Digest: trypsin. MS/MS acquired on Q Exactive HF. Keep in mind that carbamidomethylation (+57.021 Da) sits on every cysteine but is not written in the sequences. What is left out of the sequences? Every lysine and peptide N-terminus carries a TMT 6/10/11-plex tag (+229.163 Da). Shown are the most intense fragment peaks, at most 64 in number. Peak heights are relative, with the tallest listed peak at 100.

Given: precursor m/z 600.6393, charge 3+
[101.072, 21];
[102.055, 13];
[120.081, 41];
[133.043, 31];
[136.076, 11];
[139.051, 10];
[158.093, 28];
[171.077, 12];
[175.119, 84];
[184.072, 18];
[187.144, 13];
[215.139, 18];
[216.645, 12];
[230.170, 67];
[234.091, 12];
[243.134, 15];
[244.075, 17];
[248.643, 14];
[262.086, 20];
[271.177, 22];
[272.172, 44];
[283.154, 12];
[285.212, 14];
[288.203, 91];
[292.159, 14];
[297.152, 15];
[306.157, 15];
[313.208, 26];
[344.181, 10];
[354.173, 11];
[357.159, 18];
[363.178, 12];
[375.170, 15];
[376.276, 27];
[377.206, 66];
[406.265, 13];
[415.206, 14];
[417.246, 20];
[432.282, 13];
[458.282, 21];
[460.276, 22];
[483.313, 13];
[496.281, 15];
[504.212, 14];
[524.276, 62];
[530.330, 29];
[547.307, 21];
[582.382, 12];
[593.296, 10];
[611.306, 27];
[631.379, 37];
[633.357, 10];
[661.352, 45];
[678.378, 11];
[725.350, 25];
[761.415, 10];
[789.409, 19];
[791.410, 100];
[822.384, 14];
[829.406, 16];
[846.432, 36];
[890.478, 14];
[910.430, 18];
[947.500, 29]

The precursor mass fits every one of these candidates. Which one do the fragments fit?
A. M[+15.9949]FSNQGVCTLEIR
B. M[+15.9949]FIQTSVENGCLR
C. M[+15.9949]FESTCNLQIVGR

M[+15.9949]FSNQGVCTLEIR, listed as A.

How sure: secure, 99%
Peaks accounted for: 791.410 (y6); 288.203 (y2); 175.119 (y1); 230.170 (cleaved tag); 377.206 (b1); 524.276 (b2); 661.352 (b4-CH4SO); 120.081 (immonium F); 631.379 (y5); 846.432 (b6-CH4SO); 133.043 (immonium C(cam)); 947.500 (y8); 530.330 (y4); 158.093 (y1-NH3); 611.306 (b3); 725.350 (b4); 271.177 (y2-NH3); 460.276 (b2-CH4SO); 101.072 (immonium Q); 547.307 (b3-CH4SO); 262.086 (int(CT)); 417.246 (y3); 789.409 (b5-CH4SO); 357.159 (int(CTL-H2O)); 910.430 (b6); 215.139 (int(TL)); 244.075 (int(CT-H2O)); 243.134 (int(LE)); 375.170 (int(CTL)); 496.281 (a2); 890.478 (y7); 504.212 (int(CTLE)); 187.144 (int(TL-CO)); 102.055 (immonium E); 234.091 (int(CT-CO)); 344.181 (int(TLE)); 593.296 (b3-H2O)